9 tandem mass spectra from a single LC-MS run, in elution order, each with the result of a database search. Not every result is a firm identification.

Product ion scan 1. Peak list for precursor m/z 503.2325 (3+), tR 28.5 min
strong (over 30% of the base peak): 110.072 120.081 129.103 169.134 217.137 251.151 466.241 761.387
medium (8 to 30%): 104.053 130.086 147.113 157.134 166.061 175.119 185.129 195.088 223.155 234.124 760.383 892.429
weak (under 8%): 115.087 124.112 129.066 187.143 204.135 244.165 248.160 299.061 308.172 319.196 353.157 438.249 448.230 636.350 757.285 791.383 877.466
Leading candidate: no reliable match
Measured neutral mass: 1506.676 Da

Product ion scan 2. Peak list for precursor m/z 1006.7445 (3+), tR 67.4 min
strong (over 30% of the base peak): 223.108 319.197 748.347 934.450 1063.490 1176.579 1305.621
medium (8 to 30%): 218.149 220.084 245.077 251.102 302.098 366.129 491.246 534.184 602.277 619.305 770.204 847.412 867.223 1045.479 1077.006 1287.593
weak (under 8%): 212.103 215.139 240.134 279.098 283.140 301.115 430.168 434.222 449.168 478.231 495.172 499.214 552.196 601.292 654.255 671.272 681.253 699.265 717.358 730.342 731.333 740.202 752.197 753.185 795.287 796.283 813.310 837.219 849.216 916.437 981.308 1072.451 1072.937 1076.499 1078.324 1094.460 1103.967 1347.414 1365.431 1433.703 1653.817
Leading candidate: no reliable match
Measured neutral mass: 3017.212 Da

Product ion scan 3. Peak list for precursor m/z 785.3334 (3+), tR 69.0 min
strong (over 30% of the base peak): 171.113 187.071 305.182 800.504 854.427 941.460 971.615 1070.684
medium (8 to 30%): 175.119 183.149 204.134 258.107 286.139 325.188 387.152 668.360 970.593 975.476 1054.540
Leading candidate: no peptide assigned
Measured neutral mass: 2352.978 Da

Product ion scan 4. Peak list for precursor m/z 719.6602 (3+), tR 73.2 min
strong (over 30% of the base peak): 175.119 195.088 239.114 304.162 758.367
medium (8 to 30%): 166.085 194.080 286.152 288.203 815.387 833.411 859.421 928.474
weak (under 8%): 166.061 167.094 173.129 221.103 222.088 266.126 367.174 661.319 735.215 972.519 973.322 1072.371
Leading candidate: no confident match
Measured neutral mass: 2155.959 Da

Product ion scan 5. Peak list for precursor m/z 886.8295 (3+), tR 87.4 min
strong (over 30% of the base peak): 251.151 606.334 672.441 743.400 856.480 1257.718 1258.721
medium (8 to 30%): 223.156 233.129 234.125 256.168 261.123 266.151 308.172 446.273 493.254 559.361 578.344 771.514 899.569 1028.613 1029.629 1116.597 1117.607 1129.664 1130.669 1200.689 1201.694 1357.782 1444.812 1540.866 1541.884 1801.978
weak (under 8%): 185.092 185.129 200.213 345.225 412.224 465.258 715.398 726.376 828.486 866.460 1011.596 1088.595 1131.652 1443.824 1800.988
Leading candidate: none found
Measured neutral mass: 2657.467 Da

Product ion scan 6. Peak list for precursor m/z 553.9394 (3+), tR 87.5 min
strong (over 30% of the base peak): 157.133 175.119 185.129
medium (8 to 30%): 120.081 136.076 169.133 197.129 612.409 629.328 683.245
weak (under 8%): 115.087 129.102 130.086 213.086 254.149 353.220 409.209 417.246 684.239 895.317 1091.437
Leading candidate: not identified
Measured neutral mass: 1658.796 Da

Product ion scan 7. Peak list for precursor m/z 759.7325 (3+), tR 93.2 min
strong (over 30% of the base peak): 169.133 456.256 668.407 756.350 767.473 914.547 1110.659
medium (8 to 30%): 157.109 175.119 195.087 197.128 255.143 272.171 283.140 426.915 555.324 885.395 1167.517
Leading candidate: unidentified
Measured neutral mass: 2276.176 Da

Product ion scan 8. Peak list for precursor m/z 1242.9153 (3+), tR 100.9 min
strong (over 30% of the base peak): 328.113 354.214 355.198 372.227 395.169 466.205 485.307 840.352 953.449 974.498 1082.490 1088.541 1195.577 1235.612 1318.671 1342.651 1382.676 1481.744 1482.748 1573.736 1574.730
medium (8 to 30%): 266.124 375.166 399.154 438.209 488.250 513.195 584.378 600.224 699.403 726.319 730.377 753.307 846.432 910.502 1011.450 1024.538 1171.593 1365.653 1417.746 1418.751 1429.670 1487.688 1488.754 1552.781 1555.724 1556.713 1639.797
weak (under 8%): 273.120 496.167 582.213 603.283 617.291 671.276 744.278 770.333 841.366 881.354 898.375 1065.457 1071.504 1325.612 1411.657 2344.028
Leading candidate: unidentified
Measured neutral mass: 3725.724 Da
A peptide near this m/z would explain some peaks: AGHEAPYNIELFSGSPDDANSAVFFNGAM[+15.9949]DVLQPK/3 at m/z 1242.25, with b3 at 266.124 | y3 at 372.227 | b4 at 395.169 | b5 at 466.205 | y4 at 485.307 | y5 at 584.378 | y6 at 699.403 | b7 at 726.319 | b9 at 953.449 | y9 at 974.498 | b10 at 1082.490 | y10 at 1088.541 | b11 at 1195.577 | y11 at 1235.612 | b12 at 1342.651 | y12 at 1382.676 | b13 at 1429.670 | y13 at 1481.744 | y14 at 1552.781 | b15 at 1573.736

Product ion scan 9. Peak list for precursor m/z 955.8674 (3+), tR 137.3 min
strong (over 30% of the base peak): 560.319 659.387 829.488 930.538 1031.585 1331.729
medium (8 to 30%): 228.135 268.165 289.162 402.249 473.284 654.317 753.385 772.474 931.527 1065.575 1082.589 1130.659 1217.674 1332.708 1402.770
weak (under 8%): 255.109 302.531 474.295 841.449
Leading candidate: unidentified
Measured neutral mass: 2864.580 Da
A peptide near this m/z would explain some peaks: LNVGDTAVALGAPLGLANSVTTGIVSALNR/3 at m/z 955.53, with b2 at 228.135 | y2 at 289.162 | y4 at 473.284 | y5 at 560.319 | y6 at 659.387 | y8 at 829.488 | y9 at 930.538 | y10 at 1031.585 | b12 at 1082.589 | y11 at 1130.659 | y13 at 1331.729 | y14 at 1402.770

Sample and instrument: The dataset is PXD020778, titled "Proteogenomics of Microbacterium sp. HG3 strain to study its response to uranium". The sample was taken from Microbacterium sp. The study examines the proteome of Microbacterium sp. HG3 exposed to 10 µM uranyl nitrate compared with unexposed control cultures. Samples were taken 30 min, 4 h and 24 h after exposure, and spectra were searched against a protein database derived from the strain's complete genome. Conditions of this sample: strain: HG3. Cleavage enzyme: trypsin. Measured on Q Exactive HF.